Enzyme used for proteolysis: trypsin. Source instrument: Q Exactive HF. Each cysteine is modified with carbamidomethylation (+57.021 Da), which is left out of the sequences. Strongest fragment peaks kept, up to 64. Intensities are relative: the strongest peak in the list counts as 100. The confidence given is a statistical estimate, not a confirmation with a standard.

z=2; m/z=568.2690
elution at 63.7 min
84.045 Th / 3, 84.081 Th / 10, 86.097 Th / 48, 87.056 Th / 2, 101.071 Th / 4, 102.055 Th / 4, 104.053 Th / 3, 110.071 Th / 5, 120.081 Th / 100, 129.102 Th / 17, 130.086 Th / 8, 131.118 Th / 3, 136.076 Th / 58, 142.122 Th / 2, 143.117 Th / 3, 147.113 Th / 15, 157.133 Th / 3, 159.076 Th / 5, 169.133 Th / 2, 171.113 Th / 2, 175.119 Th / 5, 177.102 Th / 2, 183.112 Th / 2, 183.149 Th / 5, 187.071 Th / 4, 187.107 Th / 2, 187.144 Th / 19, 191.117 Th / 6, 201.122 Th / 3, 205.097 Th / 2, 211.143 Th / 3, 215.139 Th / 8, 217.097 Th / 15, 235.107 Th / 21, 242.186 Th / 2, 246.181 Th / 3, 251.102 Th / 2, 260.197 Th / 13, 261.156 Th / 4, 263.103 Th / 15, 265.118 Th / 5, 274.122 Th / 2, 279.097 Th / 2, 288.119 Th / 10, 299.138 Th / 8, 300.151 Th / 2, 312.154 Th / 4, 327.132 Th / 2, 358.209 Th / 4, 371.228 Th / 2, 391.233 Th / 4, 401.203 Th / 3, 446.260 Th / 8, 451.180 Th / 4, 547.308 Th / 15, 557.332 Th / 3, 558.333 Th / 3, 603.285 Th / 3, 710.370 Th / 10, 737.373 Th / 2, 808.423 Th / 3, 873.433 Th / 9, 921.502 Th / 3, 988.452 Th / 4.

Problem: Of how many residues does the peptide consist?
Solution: It contains 9 residues.

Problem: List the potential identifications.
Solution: FDYYTGELK
Match confidence: very strong, 99%
Alternative assignments: none

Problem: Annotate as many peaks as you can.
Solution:
147.113	y1
260.197	y2
446.260	y4
547.308	y5
710.370	y6
873.433	y7
988.452	y8
263.103	b2
129.102	y1-H2O
130.086	y1-NH3
242.186	y2-H2O
371.228	y3-H2O
235.107	a2
159.076	TG internal
187.071	GE internal
251.102	DY-CO internal
265.118	YT internal
279.097	DY internal
288.119	TGE internal
299.138	YY-CO internal
327.132	YY internal
401.203	TGEL internal
451.180	YTGE internal
84.045	imm. E-H2O
84.081	imm. K-NH3
86.097	imm. L/I
102.055	imm. E
120.081	imm. F
136.076	imm. Y

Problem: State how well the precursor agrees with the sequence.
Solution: The calculated m/z is 568.2689, so the error is +0.1 ppm.